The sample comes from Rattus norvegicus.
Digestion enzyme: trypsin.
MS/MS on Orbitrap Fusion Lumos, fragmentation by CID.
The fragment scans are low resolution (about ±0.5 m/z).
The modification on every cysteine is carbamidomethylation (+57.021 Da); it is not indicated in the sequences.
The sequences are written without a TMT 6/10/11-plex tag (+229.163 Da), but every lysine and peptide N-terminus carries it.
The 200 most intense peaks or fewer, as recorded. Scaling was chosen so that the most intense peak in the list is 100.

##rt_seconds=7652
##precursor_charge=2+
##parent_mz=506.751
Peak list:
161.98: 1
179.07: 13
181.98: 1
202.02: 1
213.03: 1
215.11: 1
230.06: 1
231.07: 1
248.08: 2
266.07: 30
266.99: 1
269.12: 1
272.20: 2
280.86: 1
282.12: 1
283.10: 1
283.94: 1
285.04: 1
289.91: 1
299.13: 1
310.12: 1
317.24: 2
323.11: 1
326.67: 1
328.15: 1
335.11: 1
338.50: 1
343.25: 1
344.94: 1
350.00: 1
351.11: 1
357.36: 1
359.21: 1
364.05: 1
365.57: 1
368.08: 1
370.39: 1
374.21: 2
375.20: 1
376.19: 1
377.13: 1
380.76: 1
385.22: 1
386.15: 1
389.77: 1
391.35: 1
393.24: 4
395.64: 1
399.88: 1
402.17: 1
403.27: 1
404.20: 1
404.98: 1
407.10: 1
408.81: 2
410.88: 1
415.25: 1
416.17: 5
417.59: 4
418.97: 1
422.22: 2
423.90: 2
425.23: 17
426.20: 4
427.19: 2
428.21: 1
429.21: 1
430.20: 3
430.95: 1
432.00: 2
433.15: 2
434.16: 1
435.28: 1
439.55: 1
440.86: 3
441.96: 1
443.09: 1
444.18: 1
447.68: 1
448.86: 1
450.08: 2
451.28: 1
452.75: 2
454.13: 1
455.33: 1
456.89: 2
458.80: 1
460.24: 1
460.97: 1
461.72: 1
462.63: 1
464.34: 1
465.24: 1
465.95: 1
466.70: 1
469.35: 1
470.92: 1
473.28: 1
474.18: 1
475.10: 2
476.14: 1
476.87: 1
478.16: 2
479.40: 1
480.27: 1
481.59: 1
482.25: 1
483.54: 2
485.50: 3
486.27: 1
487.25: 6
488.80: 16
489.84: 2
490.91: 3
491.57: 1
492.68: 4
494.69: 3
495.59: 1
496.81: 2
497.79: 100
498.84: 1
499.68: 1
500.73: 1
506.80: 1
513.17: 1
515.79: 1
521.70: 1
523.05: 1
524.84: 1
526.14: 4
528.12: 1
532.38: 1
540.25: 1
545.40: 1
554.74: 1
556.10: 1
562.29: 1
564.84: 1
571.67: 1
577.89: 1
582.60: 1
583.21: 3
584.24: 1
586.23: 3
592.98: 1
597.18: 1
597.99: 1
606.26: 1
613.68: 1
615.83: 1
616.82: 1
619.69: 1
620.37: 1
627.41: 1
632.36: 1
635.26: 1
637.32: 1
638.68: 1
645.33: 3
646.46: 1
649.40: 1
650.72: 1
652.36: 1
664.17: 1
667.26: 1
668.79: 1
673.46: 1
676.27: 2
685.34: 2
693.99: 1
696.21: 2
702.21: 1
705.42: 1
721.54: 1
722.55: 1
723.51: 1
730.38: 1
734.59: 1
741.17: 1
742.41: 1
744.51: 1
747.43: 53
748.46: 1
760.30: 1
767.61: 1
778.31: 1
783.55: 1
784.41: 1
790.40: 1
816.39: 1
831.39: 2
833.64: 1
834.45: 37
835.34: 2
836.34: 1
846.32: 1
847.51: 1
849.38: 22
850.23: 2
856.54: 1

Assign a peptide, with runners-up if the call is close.
SLGPYSC
P(correct): 99%

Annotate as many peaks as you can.
179.07	y1
266.07	y2
526.14	y4
583.21	y5
430.20	b2
487.25	b3
747.43	b5
834.45	b6
248.08	y2-H2O
497.79	precursor-H2O^2
584.24	y5 13C
748.46	b5 13C
835.34	b6 13C

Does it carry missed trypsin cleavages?
No.

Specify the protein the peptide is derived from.
Hemopexin (Hpx, P20059), residues 410 to 416.

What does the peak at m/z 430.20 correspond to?
The m/z 430.20 peak is b2, meaning the first 2 residues (SL), charge 1+.